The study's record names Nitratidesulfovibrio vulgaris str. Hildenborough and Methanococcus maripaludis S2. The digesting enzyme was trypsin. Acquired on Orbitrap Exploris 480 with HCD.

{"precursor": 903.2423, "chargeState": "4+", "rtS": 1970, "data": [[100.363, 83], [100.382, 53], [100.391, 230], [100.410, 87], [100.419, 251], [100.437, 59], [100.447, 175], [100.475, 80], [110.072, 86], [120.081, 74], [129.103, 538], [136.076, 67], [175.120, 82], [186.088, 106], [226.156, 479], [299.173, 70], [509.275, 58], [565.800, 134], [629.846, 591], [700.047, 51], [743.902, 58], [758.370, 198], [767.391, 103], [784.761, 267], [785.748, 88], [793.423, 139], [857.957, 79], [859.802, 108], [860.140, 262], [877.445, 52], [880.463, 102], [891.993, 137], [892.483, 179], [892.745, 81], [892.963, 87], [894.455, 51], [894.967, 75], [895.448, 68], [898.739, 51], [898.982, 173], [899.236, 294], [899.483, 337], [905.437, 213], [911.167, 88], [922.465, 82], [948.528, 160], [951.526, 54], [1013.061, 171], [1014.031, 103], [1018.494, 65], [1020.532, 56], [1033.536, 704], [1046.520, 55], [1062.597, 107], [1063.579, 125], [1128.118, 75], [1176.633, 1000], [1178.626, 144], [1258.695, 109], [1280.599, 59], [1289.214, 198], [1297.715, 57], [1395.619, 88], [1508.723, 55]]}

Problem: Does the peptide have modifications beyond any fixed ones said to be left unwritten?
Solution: No, nothing to report.

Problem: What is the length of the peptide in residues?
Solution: Number of residues: 30.

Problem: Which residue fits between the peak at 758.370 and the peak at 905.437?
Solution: It works out to 147.067, which fits phenylalanine (F) (residue mass 147.068).

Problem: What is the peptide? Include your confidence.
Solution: LREETEFKPKPMVEIGGRPVLWHIMNIYAR
Assignment confidence: firm, 99%

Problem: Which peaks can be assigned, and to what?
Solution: 175.120 = y1; 767.391 = y6; 880.463 = y7; 509.275 = y8 2+; 891.993 = y15 2+; 948.528 = y16 2+; 1013.061 = y17 2+; 1062.597 = y18 2+; 1128.118 = y19 2+; 1176.633 = y20 2+; 784.761 = y20 3+; 1289.214 = y22 2+; 859.802 = y22 3+; 951.526 = y24 3+; 758.370 = b6; 905.437 = b7; 1033.536 = b8; 565.800 = b9 2+; 1258.695 = b10; 629.846 = b10 2+; 743.902 = b12 2+; 793.423 = b13 2+; 857.957 = b14 2+; 700.047 = b18 3+; 877.445 = a7; 898.739 = precursor-H2O 4+; 898.982 = precursor-NH3 4+; 226.156 = internal-KP; 110.072 = immonium H; 120.081 = immonium F; 136.076 = immonium Y; 860.140 = y22 3+ 13C; 899.236 = precursor-NH3 4+ 13C; 899.483 = precursor-NH3 4+ 13C2